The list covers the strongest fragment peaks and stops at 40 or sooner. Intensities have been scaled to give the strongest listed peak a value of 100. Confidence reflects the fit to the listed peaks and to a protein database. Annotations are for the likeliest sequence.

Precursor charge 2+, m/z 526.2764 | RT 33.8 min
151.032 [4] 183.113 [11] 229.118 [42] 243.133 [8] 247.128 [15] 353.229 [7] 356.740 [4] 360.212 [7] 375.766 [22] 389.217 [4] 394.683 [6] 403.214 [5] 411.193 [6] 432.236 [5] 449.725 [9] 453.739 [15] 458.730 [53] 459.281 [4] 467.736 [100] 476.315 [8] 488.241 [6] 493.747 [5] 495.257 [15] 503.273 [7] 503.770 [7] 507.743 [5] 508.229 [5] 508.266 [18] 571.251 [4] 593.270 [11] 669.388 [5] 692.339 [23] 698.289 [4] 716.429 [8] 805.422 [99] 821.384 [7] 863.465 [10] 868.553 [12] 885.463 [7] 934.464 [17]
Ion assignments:
y2 +EV	247.128
y3 +I	360.212
y4 +V	459.281
y6 +TR	716.429
y7 +M[Oxidation]	863.465
y7²⁺	432.236
b5	593.270
b6 +V	692.339
b7 +I	805.422
b7²⁺	403.214
b8 +E	934.464
b8²⁺	467.736
y2-H2O	229.118
b8-H2O²⁺	458.730
internal IE	243.133
Candidates:
- TSM[Oxidation]TRVIEV (very strong)
PTMs: oxidation on M3 | Elemental formula: C43H78N12O16S | Backbone bonds with an ion: 6 of 8 | Protein's organism: Homo sapiens | Residues whose order the peaks leave open: T1-S2, T4-R5

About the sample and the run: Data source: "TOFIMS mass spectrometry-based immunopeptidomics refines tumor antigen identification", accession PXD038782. The sample material stems from Homo sapiens. Experimental condition: extract: HLA ligand immunoaffinity purification; method: Orbitrap Fusion Lumos DDA. Digestion protocol: none (no protease). Note that fragmentation was by CID.